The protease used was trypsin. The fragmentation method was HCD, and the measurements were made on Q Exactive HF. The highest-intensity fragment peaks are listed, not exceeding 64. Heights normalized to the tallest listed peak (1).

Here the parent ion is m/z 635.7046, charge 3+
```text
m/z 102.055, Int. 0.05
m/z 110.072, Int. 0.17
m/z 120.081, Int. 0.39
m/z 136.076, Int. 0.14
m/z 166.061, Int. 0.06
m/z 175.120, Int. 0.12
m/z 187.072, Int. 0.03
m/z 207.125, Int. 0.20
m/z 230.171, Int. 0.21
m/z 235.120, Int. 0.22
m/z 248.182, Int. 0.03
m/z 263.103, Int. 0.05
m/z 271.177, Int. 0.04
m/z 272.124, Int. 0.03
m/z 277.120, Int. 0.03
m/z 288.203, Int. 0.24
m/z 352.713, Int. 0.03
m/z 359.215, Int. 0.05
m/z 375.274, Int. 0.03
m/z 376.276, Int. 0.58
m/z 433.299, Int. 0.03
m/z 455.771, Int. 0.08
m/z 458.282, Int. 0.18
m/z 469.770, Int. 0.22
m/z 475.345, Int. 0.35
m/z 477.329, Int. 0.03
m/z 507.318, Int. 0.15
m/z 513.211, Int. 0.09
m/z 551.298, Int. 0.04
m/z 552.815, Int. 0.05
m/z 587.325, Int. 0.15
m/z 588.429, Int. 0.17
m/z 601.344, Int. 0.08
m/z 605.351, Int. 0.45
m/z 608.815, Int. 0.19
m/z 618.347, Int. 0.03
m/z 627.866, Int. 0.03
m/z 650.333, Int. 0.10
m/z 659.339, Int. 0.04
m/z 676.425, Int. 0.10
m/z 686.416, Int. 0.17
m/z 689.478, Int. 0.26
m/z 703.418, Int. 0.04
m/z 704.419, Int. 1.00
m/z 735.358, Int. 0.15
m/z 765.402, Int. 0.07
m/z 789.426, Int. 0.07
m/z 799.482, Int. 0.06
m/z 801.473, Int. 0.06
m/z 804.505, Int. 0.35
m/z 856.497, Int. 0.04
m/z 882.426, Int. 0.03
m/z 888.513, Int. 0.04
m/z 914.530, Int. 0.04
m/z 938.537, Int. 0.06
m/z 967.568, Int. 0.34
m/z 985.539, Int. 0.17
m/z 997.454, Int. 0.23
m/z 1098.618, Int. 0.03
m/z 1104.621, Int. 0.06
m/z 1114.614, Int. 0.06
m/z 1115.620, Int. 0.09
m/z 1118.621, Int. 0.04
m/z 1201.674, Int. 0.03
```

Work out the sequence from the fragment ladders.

The uncharged mass of the precursor at m/z 635.7046 (3+) is 1904.092 Da.

Starting from water plus a proton (19.018), the y series reads from the C-terminus:
y1 376.276: +357.258 = K(+229.16)
y2 475.345: +99.069 = V
y3 588.429: +113.084 = L/I
y4 689.478: +101.049 = T
y5 804.505: +115.027 = D
y6 967.568: +163.063 = Y
y7 1104.621: +137.053 = H
y8 1201.674: +97.053 = P
Going from the last y ion to the whole peptide (MH+): 703.43 = a stretch that the mass alone does not identify

Stepping through the b ions from the N-terminus, beginning from a proton (1.007):
b2 458.282: +457.275 = perhaps D + L/I, or E + V, or M + P, after taking off the terminal +229.16 (order unknown)
b3 605.351: +147.069 = F
b4 704.419: +99.068 = V
b5 801.473: +97.054 = P
b6 938.537: +137.064 = H

Result: [gap 457.275]FVPHYDTLVK(tmt), incomplete where a mass is shown. L = Leu or Ile.

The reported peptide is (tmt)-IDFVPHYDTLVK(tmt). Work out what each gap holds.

The gap of 457.275 is (tmt)-ID, calculated 457.274.
The whole peptide comes to 1904.081 Da, against 1904.092 measured.

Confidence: 99%
Annotation: b4 = 704.419; y1 = 376.276; b3 = 605.351; imm(F) = 120.081; y2 = 475.345; y5 = 804.505; y6 = 967.568; y4 = 689.478; b6^2 = 469.770; internal-PH = 235.120; cleaved tag = 230.171; internal-PH-CO = 207.125; b8^2 = 608.815; b2 = 458.282; imm(H) = 110.072; y3 = 588.429; imm(Y) = 136.076; a4 = 676.425; b9-H2O^2 = 650.333; internal-PHYD = 513.211; y8^2 = 601.344; b5 = 801.473; b6 = 938.537; y7 = 1104.621; internal-DF = 263.103; y7^2 = 552.815; b7^2 = 551.298; b9^2 = 659.339; y8 = 1201.674